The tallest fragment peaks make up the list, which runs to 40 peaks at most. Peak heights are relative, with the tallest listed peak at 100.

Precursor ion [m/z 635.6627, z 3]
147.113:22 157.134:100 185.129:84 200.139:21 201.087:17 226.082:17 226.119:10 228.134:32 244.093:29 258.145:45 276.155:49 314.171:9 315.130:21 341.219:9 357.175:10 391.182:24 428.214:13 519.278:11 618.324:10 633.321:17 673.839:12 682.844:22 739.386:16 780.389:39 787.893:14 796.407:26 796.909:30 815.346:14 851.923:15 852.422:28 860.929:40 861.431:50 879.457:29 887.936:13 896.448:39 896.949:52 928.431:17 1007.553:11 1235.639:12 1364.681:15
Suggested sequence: LAENIENNKVFNKDEK 0.99
Modified residues: none | Calculated mass: 1903.9640 Da | Precursor error: +1.2 ppm | Explained intensity: 90% | Cleavages seen: 14 of 15 | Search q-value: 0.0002 | Protein match: Rubrerythrin (Cthe_0860, A3DDR5) | Residues: 144-159 | Observed mass: 1903.966 Da | Order taken from the database: none
Ion assignments:
157.134 a_2
185.129 b_2
896.949 y_15++ isotope
861.431 y_14++ isotope
276.155 y_2
258.145 y_2-H2O
860.929 y_14++
780.389 y_6
896.448 y_15++
796.909 y_13++ isotope
879.457 y_7
244.093 int(EN)
852.422 y_14-NH3++
796.407 y_13++
391.182 y_3
682.844 y_11++
147.113 y_1
315.130 int(AEN)
201.087 int(AE)
633.321 y_5
226.082 int(EN-H2O)
739.386 y_12++
851.923 y_14-H2O++
1364.681 y_11
787.893 y_13-NH3++
887.936 y_15-NH3++
428.214 b_4
673.839 y_11-H2O++
1235.639 y_10
1007.553 y_8
519.278 y_4
618.324 y_10++
357.175 int(ENI)
314.171 b_3
Another precursor seems to contribute: GGLILC[Carbamidomethyl]GNEHAK, charge 2, m/z 634.83; its peaks: b_3 228.134, b_4 341.219, y_7 815.346, y_8 928.431

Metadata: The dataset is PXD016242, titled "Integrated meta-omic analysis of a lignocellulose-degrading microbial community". Recorded for this sample: organism: SEM1b microbial consortium (Ruminiclostridium thermocellum, Coprothermobacter proteolyticus, Methanothermobacter thermautotrophicus and others); material: cells from culture; medium: spruce cellulose medium; time: 23 h. Protein cleavage by trypsin. Acquired on Q Exactive with HCD.